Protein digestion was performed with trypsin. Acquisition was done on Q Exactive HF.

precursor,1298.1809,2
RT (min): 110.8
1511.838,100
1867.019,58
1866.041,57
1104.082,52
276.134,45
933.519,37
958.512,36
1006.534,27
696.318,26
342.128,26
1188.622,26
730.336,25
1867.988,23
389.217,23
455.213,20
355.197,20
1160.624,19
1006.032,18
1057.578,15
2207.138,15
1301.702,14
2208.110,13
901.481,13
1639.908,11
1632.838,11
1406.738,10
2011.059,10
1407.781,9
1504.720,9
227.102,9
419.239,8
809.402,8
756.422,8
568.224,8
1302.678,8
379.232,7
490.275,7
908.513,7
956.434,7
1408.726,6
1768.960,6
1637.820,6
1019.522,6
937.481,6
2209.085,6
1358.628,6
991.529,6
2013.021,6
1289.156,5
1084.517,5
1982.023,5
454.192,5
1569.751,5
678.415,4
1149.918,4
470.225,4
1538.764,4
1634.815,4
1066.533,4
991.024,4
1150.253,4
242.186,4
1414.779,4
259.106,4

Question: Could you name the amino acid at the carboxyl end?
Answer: R (arginine).

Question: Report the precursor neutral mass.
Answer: It comes to 2594.347 Da, via (m/z − 1.00728) × 2.

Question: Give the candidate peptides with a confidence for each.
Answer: FQLPEDPEKPIIMVGPGTGVAPFR (prob. 99%)

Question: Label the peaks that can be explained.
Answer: 419.239: y3+ | 490.275: y4+ | 901.481: y9+ | 958.512: y10+ | 1057.578: y11+ | 1188.622: y12+ | 1301.702: y13+ | 1414.779: y14+ | 1511.838: y15+ | 756.422: y15++ | 1639.908: y16+ | 1768.960: y17+ | 1866.041: y18+ | 933.519: y18++ | 991.024: y19++ | 2207.138: y21+ | 1104.082: y21++ | 1160.624: y22++ | 276.134: b2+ | 389.217: b3+ | 730.336: b6+ | 956.434: b8+ | 1084.517: b9+ | 1538.764: b13+ | 259.106: b2-NH3+ | 1066.533: b9-H2O+ | 1289.156: precursor-H2O++ | 227.102: internal PE | 342.128: internal PED | 355.197: internal PEK | 455.213: internal LPED | 470.225: internal DPEK | 568.224: internal PEDPE | 678.415: internal PEKPII | 696.318: internal PEDPEK | 991.529: y19++ iso1